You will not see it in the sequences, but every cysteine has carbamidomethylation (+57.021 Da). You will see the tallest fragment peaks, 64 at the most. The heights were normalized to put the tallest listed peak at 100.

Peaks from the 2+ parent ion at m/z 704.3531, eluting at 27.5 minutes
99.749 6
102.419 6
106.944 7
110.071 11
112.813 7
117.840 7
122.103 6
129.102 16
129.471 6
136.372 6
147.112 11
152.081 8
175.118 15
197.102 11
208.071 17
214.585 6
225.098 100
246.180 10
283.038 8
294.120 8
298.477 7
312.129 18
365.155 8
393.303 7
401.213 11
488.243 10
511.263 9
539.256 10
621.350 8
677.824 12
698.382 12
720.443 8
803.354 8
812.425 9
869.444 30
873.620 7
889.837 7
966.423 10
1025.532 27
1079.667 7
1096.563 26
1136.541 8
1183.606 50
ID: SHSAGVGNPLSPER (high, 99%)
Elemental formula: C58H94N20O21
Calculated monoisotopic mass: 1406.6902 Da
Mass error: +1.0 ppm
Matched intensity: 63%
Bonds covered: 9 of 13
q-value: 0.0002
Protein: Histidine ammonia-lyase (HAL, A0A671U271)
Position in protein: 223-236
Organism: Sparus aurata
Precursor neutral mass: 1406.692 Da
Residues whose order the peaks leave open: S1-H2, G5-V6, P9-L10, P12-E13
Peak annotations: 110.071 -> immonium H, 175.118 -> y1, 197.102 -> a2, 225.098 -> b2, 294.120 -> b3-H2O, 312.129 -> b3, 365.155 -> b4-H2O, 401.213 -> y3, 488.243 -> y4, 511.263 -> a6, 539.256 -> b6, 698.382 -> y6, 812.425 -> y7, 869.444 -> y8, 1025.532 -> y10, 1096.563 -> y11, 1183.606 -> y12

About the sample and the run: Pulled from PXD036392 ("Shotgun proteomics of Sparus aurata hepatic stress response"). Source species: Sparus aurata. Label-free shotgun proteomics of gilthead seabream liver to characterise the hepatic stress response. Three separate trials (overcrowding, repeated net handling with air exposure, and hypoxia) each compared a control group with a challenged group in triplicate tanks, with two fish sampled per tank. The digestion used trypsin. The mass spectrometer was Q Exactive.